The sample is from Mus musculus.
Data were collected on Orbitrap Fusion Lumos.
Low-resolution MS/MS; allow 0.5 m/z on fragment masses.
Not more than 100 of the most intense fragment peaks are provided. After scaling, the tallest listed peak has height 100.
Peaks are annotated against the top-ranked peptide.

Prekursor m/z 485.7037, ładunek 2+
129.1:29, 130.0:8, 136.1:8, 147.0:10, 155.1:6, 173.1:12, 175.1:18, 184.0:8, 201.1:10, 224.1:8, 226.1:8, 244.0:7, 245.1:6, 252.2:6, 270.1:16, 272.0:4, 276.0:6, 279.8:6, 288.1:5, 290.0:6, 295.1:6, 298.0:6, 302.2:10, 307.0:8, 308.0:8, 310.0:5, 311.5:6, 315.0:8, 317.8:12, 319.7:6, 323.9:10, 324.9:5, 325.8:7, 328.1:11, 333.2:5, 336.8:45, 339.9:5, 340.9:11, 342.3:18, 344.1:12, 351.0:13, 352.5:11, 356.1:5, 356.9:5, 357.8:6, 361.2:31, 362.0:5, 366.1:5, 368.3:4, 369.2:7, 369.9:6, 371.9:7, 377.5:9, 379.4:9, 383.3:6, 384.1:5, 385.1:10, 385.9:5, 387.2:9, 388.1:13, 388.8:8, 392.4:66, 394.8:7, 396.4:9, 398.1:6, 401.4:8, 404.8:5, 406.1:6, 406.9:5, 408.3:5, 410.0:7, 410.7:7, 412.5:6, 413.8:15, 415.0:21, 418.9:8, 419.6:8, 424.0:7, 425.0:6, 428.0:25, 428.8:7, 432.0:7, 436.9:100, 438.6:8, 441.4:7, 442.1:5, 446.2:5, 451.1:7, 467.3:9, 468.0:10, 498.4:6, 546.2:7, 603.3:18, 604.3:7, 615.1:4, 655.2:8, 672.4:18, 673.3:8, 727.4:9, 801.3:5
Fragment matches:
precursor-H3PO4^2+: 436.9
y7-H3PO4^2+: 336.8
y3: 361.2
y7-H3PO4: 672.4
y1: 175.1
y6: 603.3
b3-H3PO4: 270.1
y3-NH3: 344.1
a2: 173.1
b2: 201.1
y6^2+: 302.2
y7-H3PO4 13C: 673.3
y8-H3PO4^2+: 401.4
y5: 546.2
y6 13C: 604.3
y8-H3PO4: 801.3
Top hit: AES[Phospho]GGKGER
Chance of being right: 0.99
Modifications: phosphorylation on S3
Molecular formula: C34H60N13O18P
Calculated monoisotopic mass: 969.3917 Da
Precursor error: +1.2 ppm
Bonds covered: 5 of 8
Protein: Synaptic vesicle glycoprotein 2A (Sv2a, Q9JIS5)
Location: 104-112
Protein's organism: Mus musculus
Neutral mass: 969.393 Da